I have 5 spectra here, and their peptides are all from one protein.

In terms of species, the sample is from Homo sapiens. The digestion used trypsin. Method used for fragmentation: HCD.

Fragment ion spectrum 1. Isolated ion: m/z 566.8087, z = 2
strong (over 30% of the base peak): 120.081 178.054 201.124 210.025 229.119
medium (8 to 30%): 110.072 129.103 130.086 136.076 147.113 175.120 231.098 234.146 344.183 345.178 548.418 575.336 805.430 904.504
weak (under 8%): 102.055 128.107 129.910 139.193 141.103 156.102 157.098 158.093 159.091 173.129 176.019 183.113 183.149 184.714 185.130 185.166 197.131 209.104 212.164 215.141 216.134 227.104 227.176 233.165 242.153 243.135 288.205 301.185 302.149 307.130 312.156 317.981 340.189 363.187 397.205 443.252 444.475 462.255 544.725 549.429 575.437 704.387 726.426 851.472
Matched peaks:
mz,ion
147.113,y1 +K
234.146,y2 +S
363.187,y3 +Q(deam)
462.255,y4 +V
575.336,y5 +L
704.387,y6 +E
805.430,y7 +T
904.504,y8 +V
229.119,b2 +DI
129.103,y1-H2O
130.086,y1-NH3
216.134,y2-H2O
345.178,y3-H2O
344.183,y6-NH3++
201.124,a2
215.141,internal EL-CO
231.098,internal TE
243.135,internal EL
443.252,internal IVTE
102.055,imm E
Rank 1: DIVTELVQ(deam)SK [99%]

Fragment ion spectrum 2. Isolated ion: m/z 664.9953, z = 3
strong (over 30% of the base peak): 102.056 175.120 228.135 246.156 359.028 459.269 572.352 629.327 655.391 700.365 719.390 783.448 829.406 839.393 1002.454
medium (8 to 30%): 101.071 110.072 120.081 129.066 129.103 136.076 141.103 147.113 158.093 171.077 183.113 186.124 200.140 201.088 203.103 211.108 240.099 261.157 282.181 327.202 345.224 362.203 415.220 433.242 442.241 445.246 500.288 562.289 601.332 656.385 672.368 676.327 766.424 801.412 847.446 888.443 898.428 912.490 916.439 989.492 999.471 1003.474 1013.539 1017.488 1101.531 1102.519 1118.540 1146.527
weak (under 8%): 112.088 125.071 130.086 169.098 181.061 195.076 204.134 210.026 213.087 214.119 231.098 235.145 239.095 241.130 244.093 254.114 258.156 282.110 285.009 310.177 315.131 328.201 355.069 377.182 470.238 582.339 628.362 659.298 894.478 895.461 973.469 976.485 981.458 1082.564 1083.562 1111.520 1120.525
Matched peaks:
mz,ion
175.120,y1 +R
246.156,y2 +A
345.224,y3 +V
459.269,y4 +N
572.352,y5 +I
719.390,y6 +M(ox)
847.446,y7 +Q
976.485,y8 +E
258.156,b2 +TR
186.124,b3++ +L
500.288,b4 +E
629.327,b5 +E
700.365,b6 +A
829.406,b7 +E
916.439,b8 +S
1017.488,b9 +T
1146.527,b10 +E
158.093,y1-NH3
328.201,y3-NH3
442.241,y4-NH3
655.391,y6-CH4SO
783.448,y7-CH4SO
912.490,y8-CH4SO
1013.539,y9-CH4SO
241.130,b2-NH3
898.428,b8-H2O
999.471,b9-H2O
601.332,a5
672.368,a6
801.412,a7
888.443,a8
989.492,a9
1118.540,a10
327.202,internal INV
101.071,imm Q
102.056,imm E
112.088,imm R-NH3
Rank 1: TRLEEAESTEQM(ox)INVAR [99%]

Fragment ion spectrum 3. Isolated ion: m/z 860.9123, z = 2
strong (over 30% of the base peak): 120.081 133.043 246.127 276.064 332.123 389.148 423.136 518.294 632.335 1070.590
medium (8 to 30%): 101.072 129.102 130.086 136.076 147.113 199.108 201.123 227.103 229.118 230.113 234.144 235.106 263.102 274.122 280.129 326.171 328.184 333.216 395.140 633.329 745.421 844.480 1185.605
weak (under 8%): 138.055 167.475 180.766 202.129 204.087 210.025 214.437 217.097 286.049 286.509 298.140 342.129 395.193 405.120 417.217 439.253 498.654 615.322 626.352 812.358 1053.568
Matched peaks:
mz,ion
147.113,y1 +K
234.144,y2 +S
333.216,y3 +V
518.294,y5 +GQ
632.335,y6 +N
745.421,y7 +L
844.480,y8 +V
1070.590,y10 +PE
1185.605,y11 +D
263.102,b2 +FD
423.136,b3 +C(cam)
129.102,y1-H2O
130.086,y1-NH3
1053.568,y10-NH3
405.120,b3-H2O
235.106,a2
395.140,a3
326.171,internal LDP
342.129,internal DPE
389.148,internal DC(cam)L
439.253,internal PEVL
101.072,imm Q
120.081,imm F
133.043,imm C(cam)
Rank 1: FDC(cam)LDPEVLNGQVSK [99%]

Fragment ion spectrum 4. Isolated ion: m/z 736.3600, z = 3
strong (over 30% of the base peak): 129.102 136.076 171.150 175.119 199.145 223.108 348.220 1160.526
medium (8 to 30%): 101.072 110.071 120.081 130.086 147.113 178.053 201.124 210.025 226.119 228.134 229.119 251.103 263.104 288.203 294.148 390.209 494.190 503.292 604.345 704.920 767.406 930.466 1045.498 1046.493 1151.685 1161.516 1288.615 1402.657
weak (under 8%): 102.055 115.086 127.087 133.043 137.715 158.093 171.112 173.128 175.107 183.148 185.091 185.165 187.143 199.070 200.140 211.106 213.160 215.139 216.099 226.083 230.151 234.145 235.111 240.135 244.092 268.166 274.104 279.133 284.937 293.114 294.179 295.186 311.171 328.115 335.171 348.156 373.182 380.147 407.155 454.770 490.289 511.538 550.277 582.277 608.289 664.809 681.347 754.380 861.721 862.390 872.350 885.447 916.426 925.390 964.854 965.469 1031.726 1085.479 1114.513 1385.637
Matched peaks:
mz,ion
175.119,y1 +R
390.209,y3 +SQ
503.292,y4 +I
604.345,y5 +T
767.406,y6 +Y
930.466,y7 +Y
1045.498,y8 +D
1160.526,y9 +N(deam)
1288.615,y10 +K
1402.657,y11 +N
199.145,b2 +VV
158.093,y1-NH3
373.182,y3-NH3
1385.637,y11-NH3
268.166,b3-H2O
171.150,a2
380.147,internal SYE
407.155,internal YEN
494.190,internal SYEN
101.072,imm Q
102.055,imm E
136.076,imm Y
1046.493,y8 iso1
Rank 1: VVSYENINKN(deam)DYYTISQR [99%]

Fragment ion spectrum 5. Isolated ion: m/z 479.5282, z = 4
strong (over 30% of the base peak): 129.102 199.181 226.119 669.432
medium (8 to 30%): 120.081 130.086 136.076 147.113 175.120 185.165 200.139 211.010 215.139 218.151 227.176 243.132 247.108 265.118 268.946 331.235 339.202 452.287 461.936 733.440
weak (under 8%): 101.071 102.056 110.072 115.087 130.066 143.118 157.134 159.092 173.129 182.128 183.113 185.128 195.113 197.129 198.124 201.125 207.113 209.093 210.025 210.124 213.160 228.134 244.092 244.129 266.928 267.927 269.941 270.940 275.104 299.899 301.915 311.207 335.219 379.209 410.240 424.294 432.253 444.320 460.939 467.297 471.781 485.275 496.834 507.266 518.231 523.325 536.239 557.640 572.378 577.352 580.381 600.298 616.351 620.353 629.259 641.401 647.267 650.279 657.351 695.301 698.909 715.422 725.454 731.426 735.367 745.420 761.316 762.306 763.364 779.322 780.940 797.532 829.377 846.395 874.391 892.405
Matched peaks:
mz,ion
147.113,y1 +K
218.151,y2 +A
331.235,y3 +L
444.320,y4 +I
572.378,y5 +Q
669.432,y6 +P
335.219,y6++
797.532,y7 +K
577.352,y10++ +ENI
641.401,y11++ +K
698.909,y12++ +D
227.176,b2 +LL
129.102,y1-H2O
130.086,y1-NH3
200.139,y2-H2O
201.125,y2-NH3
199.181,a2
339.202,internal PQI
452.287,internal PQIL
467.297,internal IKPQ
485.275,internal KENI
523.325,internal PQILA
536.239,internal EYDK
101.071,imm Q
102.056,imm E
136.076,imm Y
Rank 1: LLEYDKENIKPQILAK [99%]

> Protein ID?
Dynein axonemal heavy chain 6 (DNAH6, Q9C0G6).